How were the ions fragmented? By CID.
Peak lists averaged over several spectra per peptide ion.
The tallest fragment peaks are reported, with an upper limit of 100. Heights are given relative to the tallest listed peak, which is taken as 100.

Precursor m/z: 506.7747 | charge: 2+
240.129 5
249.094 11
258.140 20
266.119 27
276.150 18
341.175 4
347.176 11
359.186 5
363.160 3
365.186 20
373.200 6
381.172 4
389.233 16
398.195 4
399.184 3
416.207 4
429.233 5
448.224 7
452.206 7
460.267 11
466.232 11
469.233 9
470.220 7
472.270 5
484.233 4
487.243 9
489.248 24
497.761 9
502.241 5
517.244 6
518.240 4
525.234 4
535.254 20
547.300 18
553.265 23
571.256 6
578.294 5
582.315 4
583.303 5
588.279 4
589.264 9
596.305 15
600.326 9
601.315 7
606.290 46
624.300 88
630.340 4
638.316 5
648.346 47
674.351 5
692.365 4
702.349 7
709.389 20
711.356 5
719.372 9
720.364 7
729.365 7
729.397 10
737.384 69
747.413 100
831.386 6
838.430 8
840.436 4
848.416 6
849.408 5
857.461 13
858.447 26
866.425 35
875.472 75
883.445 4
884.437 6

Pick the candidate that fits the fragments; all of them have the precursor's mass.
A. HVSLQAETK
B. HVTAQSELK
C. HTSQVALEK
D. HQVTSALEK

The peptide is HQVTSALEK (D). The number of matched b and y ions is 3 for A, 4 for B, 8 for C and 14 for D.

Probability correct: 0.99
Identified fragments:
mz,ion
249.094,b2-NH3
258.140,y2-H2O
266.119,b2
276.150,y2
347.176,b3-H2O
359.186,int VTSA
365.186,b3
373.200,int TSAL
389.233,y3
416.207,int QVTS
429.233,y8-H2O++
448.224,b4-H2O
460.267,y4
466.232,b4
497.761,precursor-H2O++
535.254,b5-H2O
547.300,y5
553.265,b5
596.305,a6
606.290,b6-H2O
624.300,b6
630.340,y6-H2O
648.346,y6
709.389,a7
719.372,b7-H2O
720.364,b7-NH3
729.397,y7-H2O
737.384,b7
747.413,y7
838.430,a8
848.416,b8-H2O
849.408,b8-H2O isotope
857.461,y8-H2O
858.447,y8-NH3
866.425,b8
875.472,y8